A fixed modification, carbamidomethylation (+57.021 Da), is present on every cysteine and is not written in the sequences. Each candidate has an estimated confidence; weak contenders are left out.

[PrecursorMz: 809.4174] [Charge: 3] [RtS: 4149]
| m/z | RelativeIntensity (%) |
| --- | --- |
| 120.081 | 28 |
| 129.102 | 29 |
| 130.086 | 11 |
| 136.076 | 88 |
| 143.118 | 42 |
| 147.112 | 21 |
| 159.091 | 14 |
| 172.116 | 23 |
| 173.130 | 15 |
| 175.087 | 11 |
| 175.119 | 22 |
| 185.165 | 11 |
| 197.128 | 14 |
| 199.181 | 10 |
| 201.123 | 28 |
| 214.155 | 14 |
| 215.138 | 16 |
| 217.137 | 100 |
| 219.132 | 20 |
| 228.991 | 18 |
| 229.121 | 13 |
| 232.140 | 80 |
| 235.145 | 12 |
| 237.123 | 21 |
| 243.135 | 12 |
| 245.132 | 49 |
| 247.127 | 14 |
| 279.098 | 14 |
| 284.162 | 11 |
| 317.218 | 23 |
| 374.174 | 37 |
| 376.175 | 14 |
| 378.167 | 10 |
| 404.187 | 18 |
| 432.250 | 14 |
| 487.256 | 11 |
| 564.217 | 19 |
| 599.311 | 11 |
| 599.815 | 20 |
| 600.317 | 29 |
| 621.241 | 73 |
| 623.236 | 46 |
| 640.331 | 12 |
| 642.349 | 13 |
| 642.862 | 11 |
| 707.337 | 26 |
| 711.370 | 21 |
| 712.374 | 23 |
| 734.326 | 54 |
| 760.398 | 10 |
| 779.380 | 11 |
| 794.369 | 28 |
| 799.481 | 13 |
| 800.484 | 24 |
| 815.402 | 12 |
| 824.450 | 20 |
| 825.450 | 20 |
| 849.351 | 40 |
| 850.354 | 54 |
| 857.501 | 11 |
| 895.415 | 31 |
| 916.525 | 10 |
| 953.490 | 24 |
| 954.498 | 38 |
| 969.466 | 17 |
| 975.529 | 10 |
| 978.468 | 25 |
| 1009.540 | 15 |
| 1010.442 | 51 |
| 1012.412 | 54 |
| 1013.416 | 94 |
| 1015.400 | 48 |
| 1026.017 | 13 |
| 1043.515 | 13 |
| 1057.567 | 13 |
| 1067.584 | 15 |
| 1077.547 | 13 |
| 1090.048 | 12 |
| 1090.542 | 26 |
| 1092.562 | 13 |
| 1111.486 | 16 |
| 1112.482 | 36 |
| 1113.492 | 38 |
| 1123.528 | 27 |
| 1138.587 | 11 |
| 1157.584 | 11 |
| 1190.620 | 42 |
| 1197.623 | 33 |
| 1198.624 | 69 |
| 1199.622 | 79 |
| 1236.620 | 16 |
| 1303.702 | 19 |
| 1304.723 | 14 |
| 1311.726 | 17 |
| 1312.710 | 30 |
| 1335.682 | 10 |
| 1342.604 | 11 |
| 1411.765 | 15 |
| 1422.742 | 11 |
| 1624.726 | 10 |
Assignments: 147.112 -> y1 +K, 317.218 -> y3 +GL, 432.250 -> y4 +D, 707.337 -> y7 +GSM, 794.369 -> y8 +S, 895.415 -> y9 +T, 1010.442 -> y10 +D, 1123.528 -> y11 +L, 1236.620 -> y12 +L, 1335.682 -> y13 +V, 201.123 -> b2 +IS, 815.402 -> b8, 978.468 -> b9 +Y, 1190.620 -> b11 +IV, 1303.702 -> b12 +L, 129.102 -> y1-H2O, 130.086 -> y1-NH3, 284.162 -> b3-H2O, 173.130 -> a2, 120.081 -> immonium F, 136.076 -> immonium Y
Hits:
1) ISTATGFHYIVLLDTSGSMDGLK 99%
Mass error: +4.3 ppm | Matched intensity: 22% | Cleavages seen: 13 of 22 | Order not shown by the fragments: I1-S2, T3-H8, G17-M19, G21-L22

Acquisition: Conditions of this sample: organism: Metallosphaera javensis; material: whole cells; treatment: none (host monoculture). Proteins were cut into peptides with trypsin. Spectra were recorded on Orbitrap Exploris 480 using HCD fragmentation.